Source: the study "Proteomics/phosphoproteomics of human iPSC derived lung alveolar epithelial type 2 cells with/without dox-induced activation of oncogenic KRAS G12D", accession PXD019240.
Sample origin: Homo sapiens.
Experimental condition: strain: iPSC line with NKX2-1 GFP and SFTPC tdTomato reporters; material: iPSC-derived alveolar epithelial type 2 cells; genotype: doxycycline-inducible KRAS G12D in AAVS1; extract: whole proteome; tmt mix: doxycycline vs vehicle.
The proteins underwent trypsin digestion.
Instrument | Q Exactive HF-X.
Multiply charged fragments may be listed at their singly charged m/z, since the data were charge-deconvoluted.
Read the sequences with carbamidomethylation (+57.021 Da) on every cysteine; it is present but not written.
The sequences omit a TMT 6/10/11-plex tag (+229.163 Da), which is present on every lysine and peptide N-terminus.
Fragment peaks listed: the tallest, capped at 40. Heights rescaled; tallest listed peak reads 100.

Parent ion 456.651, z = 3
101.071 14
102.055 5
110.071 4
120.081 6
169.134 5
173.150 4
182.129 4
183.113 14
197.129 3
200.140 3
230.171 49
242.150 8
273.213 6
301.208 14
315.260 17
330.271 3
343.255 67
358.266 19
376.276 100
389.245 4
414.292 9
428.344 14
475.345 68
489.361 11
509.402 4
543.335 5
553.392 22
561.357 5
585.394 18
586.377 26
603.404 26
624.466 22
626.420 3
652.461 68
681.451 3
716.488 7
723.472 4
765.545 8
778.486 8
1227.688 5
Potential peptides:
  LIPVLQVK (99%)
PTMs: only the fixed ones
Matched intensity: 82%
Bonds covered: 6 of 7
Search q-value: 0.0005
Source protein: KN motif and ankyrin repeat domain-containing protein 2 (KANK2, Q63ZY3)
Protein positions: 208-215
Organism: Homo sapiens
Peaks accounted for: y1 = 376.276 | y2 = 475.345 | b4 = 652.461 | b1 = 343.255 | cleaved tag = 230.171 | y3 = 603.404 | y3-NH3 = 586.377 | b3 = 553.392 | a4 = 624.466 | y1-H2O = 358.266 | y3-H2O = 585.394 | a1 = 315.260 | a2 = 428.344 | Imm-Q = 101.071 | int LQ = 242.150 | b5 = 765.545 | y4 = 716.488 | int PV-CO = 169.134 | int PV = 197.129